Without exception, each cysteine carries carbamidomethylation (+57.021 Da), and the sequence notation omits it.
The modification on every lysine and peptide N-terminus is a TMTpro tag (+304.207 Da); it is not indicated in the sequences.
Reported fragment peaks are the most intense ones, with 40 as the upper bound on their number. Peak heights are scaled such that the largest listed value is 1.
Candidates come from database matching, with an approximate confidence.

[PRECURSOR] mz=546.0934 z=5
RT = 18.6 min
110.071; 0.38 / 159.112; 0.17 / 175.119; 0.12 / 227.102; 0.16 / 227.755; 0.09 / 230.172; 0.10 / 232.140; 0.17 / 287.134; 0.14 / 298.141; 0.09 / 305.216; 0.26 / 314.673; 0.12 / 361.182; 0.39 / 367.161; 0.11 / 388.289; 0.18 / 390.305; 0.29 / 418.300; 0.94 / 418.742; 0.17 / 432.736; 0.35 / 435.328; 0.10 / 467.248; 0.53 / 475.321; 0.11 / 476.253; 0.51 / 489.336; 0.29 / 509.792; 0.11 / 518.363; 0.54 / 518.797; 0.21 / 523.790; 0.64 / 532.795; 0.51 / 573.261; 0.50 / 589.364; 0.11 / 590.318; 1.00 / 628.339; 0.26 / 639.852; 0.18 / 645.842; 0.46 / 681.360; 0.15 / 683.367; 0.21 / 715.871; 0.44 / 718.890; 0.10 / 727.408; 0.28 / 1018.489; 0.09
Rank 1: GEHVHSLPEASVSSKPDEGR (99%)
Monoisotopic mass: 2725.4281 Da
Share of listed intensity explained: 69%
Bond coverage: 13 of 19
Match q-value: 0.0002
From protein: OTU domain-containing protein 4 (OTUD4, Q01804)
Protein positions: 917-936
Species: Homo sapiens
Residues whose order the peaks leave open: G1-H3, P8-E9, S13-K15, P16-D17
Labelled peaks: y8^2 at 590.318; b7-H2O^2 at 523.790; b6-H2O^2 at 467.248; b6^2 at 476.253; b7^2 at 532.795; y5 at 573.261; b9^2 at 645.842; b11-H2O^2 at 715.871; y3 at 361.182; immonium H at 110.071; b5^2 at 432.736; b4 at 727.408; whole tag at 305.216; b3 at 628.339; y10^2 at 683.367; y9^2 at 639.852; y2 at 232.140; int(PE) at 227.102; b10^2 at 681.360; y5^2 at 287.134; b3^2 at 314.673; y1 at 175.119; y11^2 at 718.890; int(PEA) at 298.141

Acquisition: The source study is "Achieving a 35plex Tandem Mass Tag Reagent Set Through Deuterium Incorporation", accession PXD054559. organism=Homo sapiens. Experimental condition: material: cells. Proteolytic enzyme: trypsin. Acquired with HCD fragmentation.